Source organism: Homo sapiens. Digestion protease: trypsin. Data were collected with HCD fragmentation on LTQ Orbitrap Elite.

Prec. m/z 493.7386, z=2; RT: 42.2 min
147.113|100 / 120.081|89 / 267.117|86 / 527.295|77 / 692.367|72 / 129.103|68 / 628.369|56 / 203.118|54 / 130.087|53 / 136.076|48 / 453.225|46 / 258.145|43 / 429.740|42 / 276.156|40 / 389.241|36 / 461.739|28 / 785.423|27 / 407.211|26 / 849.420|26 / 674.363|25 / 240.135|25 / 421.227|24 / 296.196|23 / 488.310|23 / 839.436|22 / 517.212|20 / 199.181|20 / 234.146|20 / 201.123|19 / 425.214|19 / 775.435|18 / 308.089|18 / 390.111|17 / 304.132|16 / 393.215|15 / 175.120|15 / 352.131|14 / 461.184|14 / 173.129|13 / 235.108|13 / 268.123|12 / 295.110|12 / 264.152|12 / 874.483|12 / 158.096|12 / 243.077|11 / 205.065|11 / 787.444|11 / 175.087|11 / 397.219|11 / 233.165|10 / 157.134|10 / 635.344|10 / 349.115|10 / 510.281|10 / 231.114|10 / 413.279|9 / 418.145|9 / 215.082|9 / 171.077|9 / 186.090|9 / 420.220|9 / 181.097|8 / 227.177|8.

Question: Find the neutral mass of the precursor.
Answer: Subtract 1.00728 from the m/z and multiply the result by 2: 985.463 Da.

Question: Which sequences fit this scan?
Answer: M[+15.9949]FGM[+15.9949]VLEK [firm]

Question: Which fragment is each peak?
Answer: y1+ +K 147.113, y2+ +E 276.156, y3+ +L 389.241, y4+ +V 488.310, y5+ +M[+15.9949] 635.344, y6+ +G 692.367, y7+ +F 839.436, y7++ 420.220, b2+ +M[+15.9949]F 295.110, b3+ +G 352.131, y1-H2O+ 129.103, y1-NH3+ 130.087, y2-H2O+ 258.145, y6-CH4SO+ 628.369, y7-CH4SO+ 775.435, b2-CH4SO+ 231.114, a2+ 267.117, precursor-CH4SO++ 461.739, internal-GM[+15.9949]V 304.132, imm(F) 120.081